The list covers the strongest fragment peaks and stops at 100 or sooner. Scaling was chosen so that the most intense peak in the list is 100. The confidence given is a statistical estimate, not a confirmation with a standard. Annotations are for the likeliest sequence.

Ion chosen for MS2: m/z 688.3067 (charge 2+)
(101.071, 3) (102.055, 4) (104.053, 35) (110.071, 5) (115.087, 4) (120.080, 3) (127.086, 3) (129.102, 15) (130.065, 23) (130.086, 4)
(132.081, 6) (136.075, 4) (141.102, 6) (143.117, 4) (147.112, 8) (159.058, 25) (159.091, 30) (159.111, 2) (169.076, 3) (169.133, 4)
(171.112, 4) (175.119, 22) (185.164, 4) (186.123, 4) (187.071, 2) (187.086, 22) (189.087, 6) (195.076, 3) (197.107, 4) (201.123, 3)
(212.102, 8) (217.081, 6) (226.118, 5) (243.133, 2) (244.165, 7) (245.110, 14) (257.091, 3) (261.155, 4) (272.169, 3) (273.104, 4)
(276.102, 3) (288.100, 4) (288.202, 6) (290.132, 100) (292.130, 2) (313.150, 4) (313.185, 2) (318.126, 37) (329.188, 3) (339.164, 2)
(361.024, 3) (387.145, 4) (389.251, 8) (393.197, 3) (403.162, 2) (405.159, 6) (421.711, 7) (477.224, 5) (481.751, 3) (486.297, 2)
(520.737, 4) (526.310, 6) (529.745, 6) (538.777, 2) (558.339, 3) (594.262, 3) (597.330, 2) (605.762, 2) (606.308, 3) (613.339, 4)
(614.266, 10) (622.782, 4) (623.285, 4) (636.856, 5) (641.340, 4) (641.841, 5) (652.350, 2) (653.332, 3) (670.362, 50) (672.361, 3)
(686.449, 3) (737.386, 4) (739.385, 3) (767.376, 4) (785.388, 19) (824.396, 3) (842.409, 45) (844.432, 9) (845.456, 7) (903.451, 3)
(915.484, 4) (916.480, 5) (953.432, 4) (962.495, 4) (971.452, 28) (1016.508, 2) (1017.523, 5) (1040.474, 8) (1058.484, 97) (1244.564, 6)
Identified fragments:
m/z 175.119: y1
m/z 288.202: y2
m/z 389.251: y3
m/z 526.310: y4
m/z 613.339: y5
m/z 670.362: y6
m/z 785.388: y7
m/z 393.197: y7++
m/z 842.409: y8
m/z 421.711: y8++
m/z 971.452: y9
m/z 1058.484: y10
m/z 529.745: y10++
m/z 1244.564: y11
m/z 622.782: y11++
m/z 318.126: b2
m/z 405.159: b3
m/z 652.350: y6-H2O
m/z 653.332: y6-NH3
m/z 767.376: y7-H2O
m/z 824.396: y8-H2O
m/z 477.224: y9-H2O++
m/z 1040.474: y10-H2O
m/z 520.737: y10-H2O++
m/z 614.266: y11-NH3++
m/z 387.145: b3-H2O
m/z 290.132: a2
m/z 187.071: internal EG
m/z 189.087: internal SE-CO
m/z 217.081: internal SE
m/z 403.162: internal WSE
m/z 102.055: immonium E
m/z 104.053: immonium M
m/z 110.071: immonium H
m/z 159.091: immonium W
m/z 623.285: y11++ isotope
Rank 1: MWSEGN[+0.9840]GSHTIR
Probability: 99%
Modifications: deamidation on N6; Elemental formula: C57H86N18O20S; Monoisotopic mass: 1374.5986 Da; Precursor mass error: +0.1 ppm; Matched intensity: 65%; Cleavages seen: 11 of 11; From protein: Staphylococcal nuclease domain-containing protein 1 (SND1, Q7KZF4); Taxon: Homo sapiens; Precursor neutral mass: 1374.599 Da; Residues the ladder does not order: none

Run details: Source organism: Homo sapiens. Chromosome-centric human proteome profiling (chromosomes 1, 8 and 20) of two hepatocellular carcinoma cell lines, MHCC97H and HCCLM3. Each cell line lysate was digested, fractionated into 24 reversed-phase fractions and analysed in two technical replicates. The sample: run type: fraction series; strain: MHCC97H; material: cells; health: hepatocellular carcinoma; method: Q Exactive, data-dependent LC-MS/MS. Ion dissociation was performed by HCD.